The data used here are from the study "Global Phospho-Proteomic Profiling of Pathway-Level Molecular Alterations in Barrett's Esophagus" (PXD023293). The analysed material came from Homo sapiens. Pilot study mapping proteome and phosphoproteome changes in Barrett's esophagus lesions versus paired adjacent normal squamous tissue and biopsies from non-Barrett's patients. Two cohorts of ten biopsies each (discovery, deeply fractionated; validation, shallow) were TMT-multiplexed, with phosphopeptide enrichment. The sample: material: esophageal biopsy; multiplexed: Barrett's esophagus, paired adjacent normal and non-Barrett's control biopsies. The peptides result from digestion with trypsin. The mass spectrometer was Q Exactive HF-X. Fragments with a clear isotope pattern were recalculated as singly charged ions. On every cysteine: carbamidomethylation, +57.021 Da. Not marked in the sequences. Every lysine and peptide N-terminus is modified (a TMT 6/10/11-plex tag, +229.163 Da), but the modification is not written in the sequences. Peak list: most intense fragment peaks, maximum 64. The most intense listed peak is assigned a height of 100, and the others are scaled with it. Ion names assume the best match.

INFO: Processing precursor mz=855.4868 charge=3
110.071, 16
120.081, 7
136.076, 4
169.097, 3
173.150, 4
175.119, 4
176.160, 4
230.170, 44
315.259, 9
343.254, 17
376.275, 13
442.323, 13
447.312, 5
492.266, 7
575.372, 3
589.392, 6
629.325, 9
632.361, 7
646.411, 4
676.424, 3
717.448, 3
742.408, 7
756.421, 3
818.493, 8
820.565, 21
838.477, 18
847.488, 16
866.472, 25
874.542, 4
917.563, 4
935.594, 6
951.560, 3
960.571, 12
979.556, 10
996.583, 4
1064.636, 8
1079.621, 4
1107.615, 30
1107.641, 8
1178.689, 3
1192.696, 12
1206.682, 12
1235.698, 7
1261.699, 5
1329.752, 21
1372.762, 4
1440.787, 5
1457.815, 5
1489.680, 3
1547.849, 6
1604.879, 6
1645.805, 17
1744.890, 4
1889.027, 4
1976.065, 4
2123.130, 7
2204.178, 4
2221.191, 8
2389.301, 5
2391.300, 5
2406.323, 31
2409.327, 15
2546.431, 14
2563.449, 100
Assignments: {"y1": 376.275, "y3": 820.565, "y4": 935.594, "y5": 1064.636, "y6": 1192.696, "y7": 1329.752, "y8": 1457.815, "y9": 1604.879, "y12": 1889.027, "y13": 1976.065, "y14": 2123.130, "b1": 343.254, "b2": 442.323, "b3": 589.392, "b4": 676.424, "b6": 847.488, "b7": 960.571, "b8": 1107.641, "b9": 1235.698, "b10": 1372.762, "b13": 1744.890, "y8-17": 1440.787, "y15-18": 2204.178, "a1": 315.259, "imm(H)": 110.071, "imm(F)": 120.081, "tag ion": 230.170}
Putative IDs: {"IVFSGNLFQHQEDSKK": "99%"}
Modifications: only the fixed ones; Share of listed intensity explained: 41%; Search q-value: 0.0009; Protein: Protein Niban 2 (NIBAN2, Q96TA1); Residues: 69-84; Taxon: Homo sapiens; Residues whose order the peaks leave open: G5-N6, S14-K15